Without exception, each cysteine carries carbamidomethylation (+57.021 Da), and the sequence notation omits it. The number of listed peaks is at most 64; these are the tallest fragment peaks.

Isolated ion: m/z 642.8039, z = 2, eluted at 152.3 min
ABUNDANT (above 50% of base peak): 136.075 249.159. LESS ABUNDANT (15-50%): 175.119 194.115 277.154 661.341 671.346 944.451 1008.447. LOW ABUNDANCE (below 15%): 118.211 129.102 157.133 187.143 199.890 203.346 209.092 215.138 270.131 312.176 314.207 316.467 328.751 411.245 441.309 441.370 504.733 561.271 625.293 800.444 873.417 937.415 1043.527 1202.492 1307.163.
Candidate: YLAEM(ox)SYVHR
Conf.: 99%
Modified residues: oxidation on M5
Mass error: -2.8 ppm
Share of listed intensity explained: 66%
Cleavages seen: 7 of 9
Species: Homo sapiens
Fragment matches:
mz,ion
136.075,immonium Y
175.119,y1
249.159,a2
277.154,b2
312.176,y2
411.245,y3
504.733,y8++
561.271,y9++
661.341,y5
873.417,y7-CH4SO
937.415,y7
944.451,y8-CH4SO
1008.447,y8

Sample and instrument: Species: Homo sapiens. Digested with trypsin. MS/MS fragmentation: HCD.